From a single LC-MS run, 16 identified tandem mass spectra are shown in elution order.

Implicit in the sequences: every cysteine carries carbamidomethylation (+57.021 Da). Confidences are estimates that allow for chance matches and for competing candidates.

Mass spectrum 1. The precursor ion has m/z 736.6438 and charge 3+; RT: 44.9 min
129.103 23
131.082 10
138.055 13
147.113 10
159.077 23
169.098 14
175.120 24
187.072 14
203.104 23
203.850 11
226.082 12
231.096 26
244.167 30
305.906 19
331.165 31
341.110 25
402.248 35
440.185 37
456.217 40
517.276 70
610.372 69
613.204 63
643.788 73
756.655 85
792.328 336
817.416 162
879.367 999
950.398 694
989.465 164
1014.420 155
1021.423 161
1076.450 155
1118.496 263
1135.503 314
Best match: TENDSAPATGENAASCDDVQR (prob. 90%)
Mods: only the fixed ones
Calculated mass: 2206.9033 Da
Intensity explained: 59%
Protein match: Uncharacterized protein (BN1205_007050, B6KTZ2)
Species: Toxoplasma gondii
Assignments: {"internal-SA-CO": 131.08, "internal-SA": 159.08, "internal-AP": 169.10, "y1+": 175.12, "internal-GE": 187.07, "a2+": 203.10, "b2+": 231.10, "y3+": 402.25, "y7++": 440.19, "y4+": 517.28, "y6+": 792.33, "y7+": 879.37, "y8+": 950.40, "y9+": 1021.42}

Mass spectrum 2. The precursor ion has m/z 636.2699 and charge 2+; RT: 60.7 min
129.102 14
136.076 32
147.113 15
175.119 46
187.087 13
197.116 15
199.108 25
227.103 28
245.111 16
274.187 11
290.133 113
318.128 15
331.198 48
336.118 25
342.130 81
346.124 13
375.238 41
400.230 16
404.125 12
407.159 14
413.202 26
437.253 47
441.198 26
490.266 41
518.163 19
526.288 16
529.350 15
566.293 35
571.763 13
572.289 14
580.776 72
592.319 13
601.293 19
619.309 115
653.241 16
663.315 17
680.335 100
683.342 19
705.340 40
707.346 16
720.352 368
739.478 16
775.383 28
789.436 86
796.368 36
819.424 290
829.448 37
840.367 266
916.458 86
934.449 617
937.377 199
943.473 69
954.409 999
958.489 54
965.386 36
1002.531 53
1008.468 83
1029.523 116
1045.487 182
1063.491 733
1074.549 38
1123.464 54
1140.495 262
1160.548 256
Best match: MWNCNEYVR (prob. 99%)
Mods: only the fixed ones
Calculated mass: 1270.5223 Da
Intensity explained: 36%
Protein match: Cytochrome c oxidase, putative (BN1205_039200, B6KPB2)
Species: Toxoplasma gondii
Assignments: {"imm. Y": 136.08, "y1+": 175.12, "y2+": 274.19, "a2+": 290.13, "b2+": 318.13, "internal-CNE": 404.13, "internal-NEY": 407.16, "y3+": 437.25, "internal-NCNE": 518.16, "y4+": 566.29, "y5-NH3+": 663.32, "y5+": 680.34, "y6+": 840.37, "y7-NH3+": 937.38, "y7+": 954.41, "y8-NH3+": 1123.46, "y8+": 1140.50}

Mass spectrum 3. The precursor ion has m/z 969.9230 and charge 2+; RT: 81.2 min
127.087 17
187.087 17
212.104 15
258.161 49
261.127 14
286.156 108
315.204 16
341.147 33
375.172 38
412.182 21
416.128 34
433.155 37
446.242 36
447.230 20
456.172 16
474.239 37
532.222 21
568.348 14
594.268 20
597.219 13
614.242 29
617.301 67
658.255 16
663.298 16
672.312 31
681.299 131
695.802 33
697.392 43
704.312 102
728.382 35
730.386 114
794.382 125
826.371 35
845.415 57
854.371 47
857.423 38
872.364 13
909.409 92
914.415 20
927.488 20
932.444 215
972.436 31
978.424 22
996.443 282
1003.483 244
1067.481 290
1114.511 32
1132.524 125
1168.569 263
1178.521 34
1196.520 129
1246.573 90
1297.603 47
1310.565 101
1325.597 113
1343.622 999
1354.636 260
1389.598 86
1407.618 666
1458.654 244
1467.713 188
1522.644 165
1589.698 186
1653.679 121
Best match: VWMDPNEASDISM[Oxidation]ANSR (prob. 99%)
Mods: oxidation on M13
Calculated mass: 1937.8248 Da
Intensity explained: 75%
Protein match: 60s ribosomal protein L19, putative (BN1205_083290, B9PTQ0)
Species: Toxoplasma gondii
Assignments: {"a2+": 258.16, "b2+": 286.16, "internal-PNE": 341.15, "internal-PNEA": 412.18, "internal-WMD": 433.16, "y4+": 447.23, "internal-DPNE": 456.17, "b4+": 532.22, "y5+": 594.27, "internal-PNEASD": 614.24, "y6-CH4SO+": 617.30, "y13-CH4SO++": 672.31, "y6+": 681.30, "y13-NH3++": 695.80, "y13++": 704.31, "y7-CH4SO+": 730.39, "y7+": 794.38, "y8-CH4SO+": 845.42, "b7+": 872.36, "y8+": 909.41, "y9-CH4SO+": 932.44, "y9-H2O+": 978.42, "y9+": 996.44, "y10-CH4SO+": 1003.48, "y10+": 1067.48, "y11-CH4SO+": 1132.52, "y11-H2O+": 1178.52, "y11+": 1196.52, "y12-CH4SO+": 1246.57, "y12+": 1310.57, "y13-CH4SO+": 1343.62, "y13-H2O+": 1389.60, "y13+": 1407.62, "y14-CH4SO+": 1458.65, "y14+": 1522.64, "y15+": 1653.68}

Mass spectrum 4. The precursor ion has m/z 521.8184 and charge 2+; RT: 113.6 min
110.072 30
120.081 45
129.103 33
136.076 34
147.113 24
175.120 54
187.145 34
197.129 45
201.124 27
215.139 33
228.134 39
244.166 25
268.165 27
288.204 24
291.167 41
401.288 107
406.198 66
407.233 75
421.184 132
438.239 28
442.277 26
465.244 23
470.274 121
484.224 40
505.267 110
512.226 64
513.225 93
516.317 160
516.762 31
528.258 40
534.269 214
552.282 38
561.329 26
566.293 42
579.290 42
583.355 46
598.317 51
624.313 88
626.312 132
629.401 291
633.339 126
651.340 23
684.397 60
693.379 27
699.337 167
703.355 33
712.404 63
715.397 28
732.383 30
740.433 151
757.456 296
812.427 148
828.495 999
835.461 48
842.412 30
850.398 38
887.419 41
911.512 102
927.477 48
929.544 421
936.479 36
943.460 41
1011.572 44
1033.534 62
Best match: LTAQIDILR (prob. 99%)
Mods: none
Calculated mass: 1041.6182 Da
Intensity explained: 47%
Protein match: Microtubule-binding protein, putative (BN1205_001850, B6KHK8)
Species: Toxoplasma gondii
Assignments: {"y1+": 175.12, "a2+": 187.15, "b2-H2O+": 197.13, "b2+": 215.14, "b3-H2O+": 268.17, "y2+": 288.20, "y3+": 401.29, "y4+": 516.32, "y5+": 629.40, "y6-NH3+": 740.43, "y6+": 757.46, "y7+": 828.50, "y8+": 929.54}

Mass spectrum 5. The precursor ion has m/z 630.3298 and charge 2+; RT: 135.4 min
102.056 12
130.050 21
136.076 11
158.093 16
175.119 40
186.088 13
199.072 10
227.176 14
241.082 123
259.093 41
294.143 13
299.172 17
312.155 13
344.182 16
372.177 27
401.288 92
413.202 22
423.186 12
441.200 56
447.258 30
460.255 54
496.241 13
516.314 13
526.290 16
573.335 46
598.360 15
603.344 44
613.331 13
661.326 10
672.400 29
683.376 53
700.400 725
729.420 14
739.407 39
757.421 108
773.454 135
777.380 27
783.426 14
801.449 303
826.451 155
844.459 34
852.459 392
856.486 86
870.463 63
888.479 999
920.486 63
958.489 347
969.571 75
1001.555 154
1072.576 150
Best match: [Acetyl]-SELSTPSDLLR (prob. 99%)
Mods: acetylation on the N-terminus
Calculated mass: 1258.6405 Da
Intensity explained: 60%
Protein match: Cytochrome p450 superfamily protein (BN1205_100900, A0A125YN28)
Species: Toxoplasma gondii
Assignments: {"a1+": 102.06, "b1+": 130.05, "y1-NH3+": 158.09, "y1+": 175.12, "internal-LL": 227.18, "b2-H2O+": 241.08, "b2+": 259.09, "a3+": 344.18, "b3+": 372.18, "y3+": 401.29, "internal-PSDL": 413.20, "b4-H2O+": 441.20, "y4+": 516.31, "internal-PSDLL": 526.29, "y5+": 603.34, "y6-NH3+": 683.38, "y6+": 700.40, "y7+": 801.45, "y8-H2O+": 870.46, "y8+": 888.48, "y9+": 1001.56}

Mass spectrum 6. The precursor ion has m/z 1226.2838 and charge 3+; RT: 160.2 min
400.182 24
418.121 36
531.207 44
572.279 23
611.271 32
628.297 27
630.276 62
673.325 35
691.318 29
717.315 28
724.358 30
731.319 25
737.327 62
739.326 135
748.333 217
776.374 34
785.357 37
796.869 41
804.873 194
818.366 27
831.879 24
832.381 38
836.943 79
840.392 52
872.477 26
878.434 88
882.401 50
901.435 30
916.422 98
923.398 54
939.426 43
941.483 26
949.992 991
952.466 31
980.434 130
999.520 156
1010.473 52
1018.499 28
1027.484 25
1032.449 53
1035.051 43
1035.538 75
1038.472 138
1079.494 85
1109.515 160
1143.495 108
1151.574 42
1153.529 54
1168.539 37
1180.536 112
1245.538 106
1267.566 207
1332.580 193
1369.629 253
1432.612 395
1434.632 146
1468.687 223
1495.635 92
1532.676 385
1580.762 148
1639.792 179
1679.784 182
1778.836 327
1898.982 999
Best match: DNLGVELHCAGTNNIAVPEGLQSVCRPNATSAALK (prob. 90%)
Mods: only the fixed ones
Calculated mass: 3675.8097 Da
Intensity explained: 57%
Assignments: {"b4+": 400.18, "b6-NH3+": 611.27, "b6+": 628.30, "b13++": 691.32, "b7-NH3+": 724.36, "b14-H2O++": 739.33, "b14++": 748.33, "b15++": 804.87, "b16-NH3++": 831.88, "b16-NH3++ 13C": 832.38, "y16++": 836.94, "b16++": 840.39, "y9+": 872.48, "b8+": 878.43, "y18-NH3++": 941.48, "y18++": 949.99, "y19++": 999.52, "a9+": 1010.47, "y20++": 1035.05, "b9+": 1038.47, "b10+": 1109.52, "b12+": 1267.57, "b14+": 1495.64, "y30-H2O++": 1580.76, "b16+": 1679.78, "b17+": 1778.84, "y18+": 1898.98}

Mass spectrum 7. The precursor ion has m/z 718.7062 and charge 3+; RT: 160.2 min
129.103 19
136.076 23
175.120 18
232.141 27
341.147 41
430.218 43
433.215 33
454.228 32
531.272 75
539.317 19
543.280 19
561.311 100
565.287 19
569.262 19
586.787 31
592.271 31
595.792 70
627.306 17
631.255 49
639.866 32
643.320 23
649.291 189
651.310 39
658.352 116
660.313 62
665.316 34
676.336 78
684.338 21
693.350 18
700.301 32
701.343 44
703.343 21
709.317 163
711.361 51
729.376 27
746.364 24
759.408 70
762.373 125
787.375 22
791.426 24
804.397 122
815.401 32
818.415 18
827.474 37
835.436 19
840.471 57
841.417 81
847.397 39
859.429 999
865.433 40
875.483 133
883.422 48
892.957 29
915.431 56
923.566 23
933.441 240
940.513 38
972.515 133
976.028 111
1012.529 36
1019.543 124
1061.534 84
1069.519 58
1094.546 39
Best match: SVIEATQPDQLLPLGSTGDGR (prob. 90%)
Mods: none
Calculated mass: 2153.0964 Da
Intensity explained: 41%
Protein match: dTMP kinase (BN1205_050860, B9Q3B9)
Species: Toxoplasma gondii
Assignments: {"y1+": 175.12, "y2+": 232.14, "internal-QPD": 341.15, "y9++": 430.22, "internal-PDQL": 454.23, "y6+": 592.27, "y7+": 649.29, "b7-H2O+": 711.36, "b7+": 729.38, "y8+": 762.37, "y9-H2O+": 841.42, "y9+": 859.43, "y10+": 972.52, "b10+": 1069.52}

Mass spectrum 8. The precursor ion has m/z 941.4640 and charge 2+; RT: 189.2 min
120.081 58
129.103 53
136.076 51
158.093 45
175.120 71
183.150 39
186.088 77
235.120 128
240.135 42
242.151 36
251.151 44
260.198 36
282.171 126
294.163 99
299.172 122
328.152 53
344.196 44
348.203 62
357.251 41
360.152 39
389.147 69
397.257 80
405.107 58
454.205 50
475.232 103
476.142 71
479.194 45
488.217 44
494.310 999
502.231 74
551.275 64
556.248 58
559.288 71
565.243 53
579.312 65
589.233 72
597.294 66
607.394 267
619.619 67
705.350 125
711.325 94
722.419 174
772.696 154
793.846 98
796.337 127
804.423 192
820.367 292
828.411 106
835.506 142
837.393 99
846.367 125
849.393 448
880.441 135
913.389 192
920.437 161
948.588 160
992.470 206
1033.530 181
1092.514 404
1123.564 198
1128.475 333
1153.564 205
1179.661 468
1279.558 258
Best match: NALCDEACLLDIPHLK (prob. 99%)
Mods: only the fixed ones
Calculated mass: 1880.9125 Da
Intensity explained: 33%
Protein match: V-type proton ATPase subunit C (BN1205_100750, B6K9L7)
Species: Toxoplasma gondii
Assignments: {"y1-H2O+": 129.10, "a2+": 158.09, "b2+": 186.09, "y2+": 260.20, "b3+": 299.17, "internal-IPH": 348.20, "internal-LCD": 389.15, "y3+": 397.26, "internal-CDE": 405.11, "y4+": 494.31, "internal-CLLD": 502.23, "y5+": 607.39, "y6+": 722.42, "y7+": 835.51, "y8+": 948.59, "y10+": 1179.66}

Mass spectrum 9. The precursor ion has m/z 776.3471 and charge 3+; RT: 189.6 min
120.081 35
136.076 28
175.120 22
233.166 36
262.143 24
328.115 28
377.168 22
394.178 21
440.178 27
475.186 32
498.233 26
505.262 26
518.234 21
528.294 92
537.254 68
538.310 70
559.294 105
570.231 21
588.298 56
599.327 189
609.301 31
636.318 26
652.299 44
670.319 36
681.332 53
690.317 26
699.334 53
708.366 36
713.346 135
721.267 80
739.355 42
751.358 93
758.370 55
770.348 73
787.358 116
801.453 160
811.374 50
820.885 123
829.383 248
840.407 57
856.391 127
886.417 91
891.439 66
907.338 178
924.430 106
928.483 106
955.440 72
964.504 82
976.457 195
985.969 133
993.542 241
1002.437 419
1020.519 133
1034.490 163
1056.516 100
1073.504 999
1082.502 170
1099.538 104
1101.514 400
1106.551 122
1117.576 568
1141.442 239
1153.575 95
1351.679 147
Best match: HFSDM[Oxidation]SWYALPFDDAPGQAR (prob. 90%)
Mods: oxidation on M5
Calculated mass: 2326.0113 Da
Intensity explained: 34%
Assignments: {"imm. F": 120.08, "imm. Y": 136.08, "y1+": 175.12, "internal-PFDD": 475.19, "y5+": 528.29, "y10++": 537.25, "b5-CH4SO+": 570.23, "y6+": 599.33, "b6+": 721.27, "parent-H2O+++": 770.35, "y8-H2O+": 811.37, "y8+": 829.38, "b7+": 907.34, "y9+": 976.46, "y10+": 1073.50, "b9+": 1141.44}

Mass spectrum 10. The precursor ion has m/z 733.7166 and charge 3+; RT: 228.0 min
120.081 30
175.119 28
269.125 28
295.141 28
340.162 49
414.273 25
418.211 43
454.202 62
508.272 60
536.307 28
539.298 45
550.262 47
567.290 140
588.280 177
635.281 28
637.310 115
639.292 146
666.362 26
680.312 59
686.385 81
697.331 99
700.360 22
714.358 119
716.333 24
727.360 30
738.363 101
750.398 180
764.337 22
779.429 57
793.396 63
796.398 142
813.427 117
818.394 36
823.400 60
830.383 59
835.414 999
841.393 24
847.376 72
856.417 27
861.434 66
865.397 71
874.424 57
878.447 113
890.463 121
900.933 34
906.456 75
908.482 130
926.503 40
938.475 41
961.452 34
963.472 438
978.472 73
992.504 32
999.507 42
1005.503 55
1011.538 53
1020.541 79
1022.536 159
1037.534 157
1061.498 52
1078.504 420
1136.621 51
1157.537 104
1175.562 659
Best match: LVPQNNLFVPNGAPVGEMFR (prob. 90%)
Mods: none
Calculated mass: 2198.1306 Da
Intensity explained: 37%
Assignments: {"imm. F": 120.08, "y1+": 175.12, "internal-PNG": 269.13, "internal-PQN": 340.16, "y7++": 418.21, "internal-PQNN": 454.20, "internal-PQNNL": 567.29, "y5+": 639.29, "b6+": 666.36, "internal-PQNNLF": 714.36, "y6+": 738.36, "y7-NH3+": 818.39, "y7+": 835.41, "y8+": 906.46, "b8+": 926.50, "y9+": 963.47, "y11-NH3+": 1157.54}

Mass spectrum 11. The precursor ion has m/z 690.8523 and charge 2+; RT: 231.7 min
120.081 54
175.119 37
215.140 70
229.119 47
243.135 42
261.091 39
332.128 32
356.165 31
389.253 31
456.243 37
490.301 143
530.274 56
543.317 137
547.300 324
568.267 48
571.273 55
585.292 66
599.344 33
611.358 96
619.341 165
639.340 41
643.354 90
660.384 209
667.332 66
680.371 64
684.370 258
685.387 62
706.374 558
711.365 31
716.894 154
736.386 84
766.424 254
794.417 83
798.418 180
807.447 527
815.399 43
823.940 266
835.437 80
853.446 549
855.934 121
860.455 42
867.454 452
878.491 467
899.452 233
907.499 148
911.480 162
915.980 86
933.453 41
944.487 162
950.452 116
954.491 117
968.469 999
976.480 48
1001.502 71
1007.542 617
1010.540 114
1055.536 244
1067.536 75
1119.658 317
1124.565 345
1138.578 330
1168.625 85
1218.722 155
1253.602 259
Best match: ELMEAFLPQFR (prob. 99%)
Mods: none
Calculated mass: 1379.6908 Da
Intensity explained: 26%
Protein match: Protease inhibitor PI1 (BN1205_007100, B6KTY7)
Species: Toxoplasma gondii
Assignments: {"imm. F": 120.08, "y1+": 175.12, "a2+": 215.14, "b2+": 243.14, "internal-MEA": 332.13, "b3-H2O+": 356.17, "y4-NH3+": 530.27, "y4+": 547.30, "y5-NH3+": 643.35, "y5+": 660.38, "y6+": 807.45, "y7+": 878.49, "y8+": 1007.54, "y9+": 1138.58}
Likely interfering peptide: GCATFLAQVIVLNHPGEIK, 3+, precursor 689.71. Ions: y5+ 543.32, y6+ 680.37, y7+ 794.42, y8+ 907.50, y10+ 1119.66, y11+ 1218.72

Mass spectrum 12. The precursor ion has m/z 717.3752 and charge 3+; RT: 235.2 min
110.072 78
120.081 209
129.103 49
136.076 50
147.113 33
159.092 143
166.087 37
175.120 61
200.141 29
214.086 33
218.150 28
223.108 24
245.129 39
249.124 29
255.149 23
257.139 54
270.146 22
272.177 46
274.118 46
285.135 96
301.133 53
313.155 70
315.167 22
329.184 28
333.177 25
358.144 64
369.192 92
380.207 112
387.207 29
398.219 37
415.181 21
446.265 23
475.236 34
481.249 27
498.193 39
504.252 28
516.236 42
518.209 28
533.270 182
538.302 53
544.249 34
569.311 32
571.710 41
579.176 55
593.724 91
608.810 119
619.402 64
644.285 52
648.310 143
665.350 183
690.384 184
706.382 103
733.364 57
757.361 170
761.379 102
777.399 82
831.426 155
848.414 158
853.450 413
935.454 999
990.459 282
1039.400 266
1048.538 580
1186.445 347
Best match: HFIPEVEHGLGLMPFIEGK (prob. 90%)
Mods: none
Calculated mass: 2149.1030 Da
Intensity explained: 18%
Protein match: AGC kinase (BN1205_043720, V4ZD75)
Species: Toxoplasma gondii
Assignments: {"imm. H": 110.07, "imm. F": 120.08, "y1-H2O+": 129.10, "y1+": 147.11, "a2+": 257.14, "b2+": 285.14, "y3-H2O+": 315.17, "y3+": 333.18, "b3-H2O+": 380.21, "b3+": 398.22, "y4+": 446.27, "b11++": 608.81, "b12++": 665.35, "y6+": 690.38}

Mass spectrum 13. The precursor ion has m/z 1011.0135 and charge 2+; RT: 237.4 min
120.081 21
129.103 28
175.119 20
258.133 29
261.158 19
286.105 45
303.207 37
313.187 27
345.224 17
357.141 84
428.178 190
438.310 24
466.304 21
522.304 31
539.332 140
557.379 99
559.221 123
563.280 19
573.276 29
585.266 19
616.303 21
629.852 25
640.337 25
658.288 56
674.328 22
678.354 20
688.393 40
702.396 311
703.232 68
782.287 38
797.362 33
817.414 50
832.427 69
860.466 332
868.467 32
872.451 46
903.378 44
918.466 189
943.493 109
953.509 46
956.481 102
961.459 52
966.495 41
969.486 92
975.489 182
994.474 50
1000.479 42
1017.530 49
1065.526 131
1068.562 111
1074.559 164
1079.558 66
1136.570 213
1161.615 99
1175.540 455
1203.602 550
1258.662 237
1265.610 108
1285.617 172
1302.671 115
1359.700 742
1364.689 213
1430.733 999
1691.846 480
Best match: AESFGVAGVEVDGMDVLAVR (prob. 90%)
Mods: none
Calculated mass: 2019.9935 Da
Intensity explained: 40%
Protein match: Pyruvate dehydrogenase E1 component subunit alpha (BN1205_006220, B9QC91)
Species: Toxoplasma gondii
Assignments: {"imm. F": 120.08, "y1+": 175.12, "y3+": 345.22, "y5+": 557.38, "y8+": 860.47, "y9+": 975.49, "y10+": 1074.56, "y11+": 1203.60, "y12+": 1302.67, "y13+": 1359.70, "y14+": 1430.73}

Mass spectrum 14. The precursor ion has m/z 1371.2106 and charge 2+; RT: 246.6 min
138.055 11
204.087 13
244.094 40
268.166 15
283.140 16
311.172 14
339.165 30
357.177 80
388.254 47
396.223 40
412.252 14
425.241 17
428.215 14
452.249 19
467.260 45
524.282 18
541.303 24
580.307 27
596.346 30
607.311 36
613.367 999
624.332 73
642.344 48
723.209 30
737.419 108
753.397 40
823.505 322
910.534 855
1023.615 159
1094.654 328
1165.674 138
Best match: ENLIATLQCSSEETAAISPIPQGLAK (prob. 90%)
Mods: only the fixed ones
Calculated mass: 2740.3953 Da
Intensity explained: 94%
Protein match: SAG-related sequence SRS15C (TGRH88_006880, A0A7J6KD60)
Species: Toxoplasma gondii
Assignments: {"b2+": 244.09, "internal-PQG": 283.14, "b3-H2O+": 339.17, "b3+": 357.18, "y4+": 388.25, "internal-IPQG": 396.22, "internal-NLIA": 412.25, "b4-H2O+": 452.25, "internal-PQGLA": 467.26, "b5+": 541.30, "y6-NH3+": 596.35, "y6+": 613.37, "b6-H2O+": 624.33, "b6+": 642.34, "b7-H2O+": 737.42, "y8+": 823.51, "y9+": 910.53, "y10+": 1023.62, "y11+": 1094.65, "y12+": 1165.67}

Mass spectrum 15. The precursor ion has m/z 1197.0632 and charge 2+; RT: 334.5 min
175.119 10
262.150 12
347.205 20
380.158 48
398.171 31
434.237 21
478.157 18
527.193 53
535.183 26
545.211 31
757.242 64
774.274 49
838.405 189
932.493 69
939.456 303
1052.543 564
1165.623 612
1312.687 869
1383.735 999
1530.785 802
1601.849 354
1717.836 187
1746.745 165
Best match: EGAGTM[Oxidation]NDAFAFLLTNFTEATR (prob. 90%)
Mods: oxidation on M6
Calculated mass: 2392.1005 Da
Intensity explained: 88%
Protein match: Vacuolar protein sorting-associated protein 35 (BN1205_102760, B6KFQ5)
Species: Toxoplasma gondii
Assignments: {"y1+": 175.12, "y3+": 347.21, "b5-H2O+": 398.17, "b6-H2O+": 545.21, "b8-H2O+": 774.27, "y7+": 838.41, "y8+": 939.46, "y9+": 1052.54, "y10+": 1165.62, "y11+": 1312.69, "y12+": 1383.74, "y13+": 1530.79, "y14+": 1601.85}

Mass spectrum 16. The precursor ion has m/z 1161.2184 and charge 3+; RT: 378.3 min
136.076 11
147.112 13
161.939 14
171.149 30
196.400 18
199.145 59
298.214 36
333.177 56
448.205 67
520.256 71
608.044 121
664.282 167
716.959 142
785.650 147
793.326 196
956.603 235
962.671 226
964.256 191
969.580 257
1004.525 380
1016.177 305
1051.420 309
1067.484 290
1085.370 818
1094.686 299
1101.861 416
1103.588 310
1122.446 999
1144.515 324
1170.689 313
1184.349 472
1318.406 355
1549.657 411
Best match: VVVPALLHAAAQMLEQAAEDSSQAEEETDDGEK (prob. 90%)
Mods: none
Calculated mass: 3480.6202 Da
Intensity explained: 28%
Protein match: HEAT repeat-containing protein 1 (BN1205_095120, B6KAG9)
Species: Toxoplasma gondii
Assignments: {"y1+": 147.11, "a2+": 171.15, "b2+": 199.15, "b3+": 298.21, "y3+": 333.18, "y4+": 448.21, "y6+": 664.28, "y7+": 793.33, "y9+": 1051.42, "y10+": 1122.45, "b12+": 1170.69}

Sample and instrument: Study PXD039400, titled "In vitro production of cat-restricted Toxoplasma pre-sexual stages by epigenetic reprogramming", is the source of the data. Species in the dataset: Homo sapiens and Toxoplasma gondii RH. The sample: strain: RH AP2XII-1 mAID / AP2XI-2 mAID; material: infected human foreskin fibroblast cells; genotype: AP2XII-1 and AP2XI-2 conditional double knockdown (auxin-inducible degron); treatment: indole-3-acetic acid (AP2 depletion); time: 48 h; medium: DMEM with 10% fetal bovine serum. Enzymatic digestion was performed using trypsin. MS/MS acquired on Q Exactive HF.